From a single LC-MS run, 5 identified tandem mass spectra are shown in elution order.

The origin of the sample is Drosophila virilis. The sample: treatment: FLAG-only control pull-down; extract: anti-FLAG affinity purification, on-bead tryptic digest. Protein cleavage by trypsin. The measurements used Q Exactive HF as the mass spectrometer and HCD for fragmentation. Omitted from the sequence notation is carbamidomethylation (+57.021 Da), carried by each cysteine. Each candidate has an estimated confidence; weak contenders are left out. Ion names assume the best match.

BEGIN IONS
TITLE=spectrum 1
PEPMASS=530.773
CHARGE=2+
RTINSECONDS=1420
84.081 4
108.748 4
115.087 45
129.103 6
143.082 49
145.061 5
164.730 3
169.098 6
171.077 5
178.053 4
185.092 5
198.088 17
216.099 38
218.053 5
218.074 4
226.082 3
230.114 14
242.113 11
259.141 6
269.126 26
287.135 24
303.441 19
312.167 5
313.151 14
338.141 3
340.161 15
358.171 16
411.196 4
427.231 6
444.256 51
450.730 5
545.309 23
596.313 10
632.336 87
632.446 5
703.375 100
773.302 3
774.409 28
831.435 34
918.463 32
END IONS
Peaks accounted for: a(2) = 115.09, b(2) = 143.08, internal SG = 145.06, internal PA = 169.10, internal ASG-18 = 198.09, internal ASG = 216.10, b(3) = 230.11, y(2)-17 = 259.14, b(4)-18 = 269.13, b(4) = 287.14, b(5)-18 = 340.16, b(5) = 358.17, b(6)-18 = 411.20, y(4)-17 = 427.23, y(4) = 444.26, y(10)-18^2+ = 450.73, y(5) = 545.31, y(6) = 632.34, y(7) = 703.38, y(8) = 774.41, y(9) = 831.44, y(10) = 918.46
Putative peptide: AASGAASTPATR
Probability: 0.99
Mods: none | Share of listed intensity explained: 84% | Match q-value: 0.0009 | Species: Drosophila virilis

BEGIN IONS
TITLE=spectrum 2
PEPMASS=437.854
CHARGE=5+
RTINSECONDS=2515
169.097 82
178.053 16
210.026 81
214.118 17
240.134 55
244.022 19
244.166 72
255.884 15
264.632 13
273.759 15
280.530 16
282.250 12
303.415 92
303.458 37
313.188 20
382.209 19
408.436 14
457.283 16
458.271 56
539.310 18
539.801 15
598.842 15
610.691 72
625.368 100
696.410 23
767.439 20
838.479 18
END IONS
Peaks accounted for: b(3) = 214.12, internal AAP = 240.13, y(2) = 244.17, y(7)^2+ = 313.19, internal PAAAA = 382.21, y(5) = 457.28, y(20)^3+ = 610.69, y(7) = 625.37, y(15)^2+ = 696.41
Putative peptide: AAAAAPAAAKKEAPAAAKPAAAAPK
Probability: 0.85
Mods: none | Share of listed intensity explained: 42% | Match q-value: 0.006 | Species: Drosophila virilis

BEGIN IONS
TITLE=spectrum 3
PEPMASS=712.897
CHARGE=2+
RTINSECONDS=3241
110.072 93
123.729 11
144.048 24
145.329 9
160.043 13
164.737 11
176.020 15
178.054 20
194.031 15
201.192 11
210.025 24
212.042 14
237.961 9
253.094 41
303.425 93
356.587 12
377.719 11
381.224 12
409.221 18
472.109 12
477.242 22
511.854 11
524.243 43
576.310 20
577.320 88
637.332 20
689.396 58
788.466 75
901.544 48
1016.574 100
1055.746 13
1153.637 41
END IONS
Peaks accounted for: imm. H = 110.07, internal HD = 253.09, a(4) = 381.22, b(4) = 409.22, y(5) = 477.24, b(5) = 524.24, y(6) = 576.31, y(11)^2+ = 577.32, b(6) = 637.33, y(7) = 689.40, y(8) = 788.47, y(9) = 901.54, y(10) = 1016.57, y(11) = 1153.64
Putative peptide: SAIHDIVLVGGSTR
Probability: 0.99
Mods: none | Share of listed intensity explained: 67% | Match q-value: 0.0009 | Species: Drosophila virilis

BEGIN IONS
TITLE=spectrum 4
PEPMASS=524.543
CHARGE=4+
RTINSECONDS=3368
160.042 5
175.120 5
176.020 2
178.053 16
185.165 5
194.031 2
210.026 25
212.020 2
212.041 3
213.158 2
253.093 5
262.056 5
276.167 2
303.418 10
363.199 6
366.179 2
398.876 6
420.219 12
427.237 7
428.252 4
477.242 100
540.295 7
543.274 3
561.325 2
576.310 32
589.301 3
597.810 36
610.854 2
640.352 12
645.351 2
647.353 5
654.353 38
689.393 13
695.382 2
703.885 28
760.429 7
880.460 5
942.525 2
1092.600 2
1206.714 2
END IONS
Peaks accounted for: y(1) = 175.12, internal IV-28 = 185.17, internal IV = 213.16, internal HD = 253.09, y(2) = 276.17, y(3) = 363.20, internal IHD = 366.18, b(11)^3+ = 398.88, y(4) = 420.22, b(4) = 428.25, y(5) = 477.24, b(10)^2+ = 540.30, b(5) = 543.27, y(6) = 576.31, b(11)-17^2+ = 589.30, b(11)^2+ = 597.81, b(12)-18^2+ = 645.35, b(12)^2+ = 654.35, y(7) = 689.39, b(13)^2+ = 703.89, b(14)^2+ = 760.43, b(9) = 942.53
Putative peptide: DAKLDKSAIHDIVLVGGSTR
Probability: 0.99
Mods: none | Share of listed intensity explained: 75% | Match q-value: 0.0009 | Species: Drosophila virilis

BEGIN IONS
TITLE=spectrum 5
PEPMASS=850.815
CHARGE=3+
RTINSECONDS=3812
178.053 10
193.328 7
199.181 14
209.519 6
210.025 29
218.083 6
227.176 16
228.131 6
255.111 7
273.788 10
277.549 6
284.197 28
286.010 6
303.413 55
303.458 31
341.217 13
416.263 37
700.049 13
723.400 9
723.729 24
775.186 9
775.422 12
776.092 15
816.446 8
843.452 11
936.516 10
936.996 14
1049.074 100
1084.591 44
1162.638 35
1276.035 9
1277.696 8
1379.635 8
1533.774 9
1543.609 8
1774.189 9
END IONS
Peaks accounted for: a(2) = 199.18, b(2) = 227.18, b(3) = 284.20, internal LGVA = 341.22, y(4) = 416.26, y(23)^3+ = 775.42, y(20)^2+ = 1049.07, y(21)^2+ = 1084.59, y(23)^2+ = 1162.64
Putative peptide: ILGVAPKADLEETGRVLSIGDGIAR
Probability: 0.90
Mods: none | Share of listed intensity explained: 47% | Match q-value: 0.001 | Species: Drosophila virilis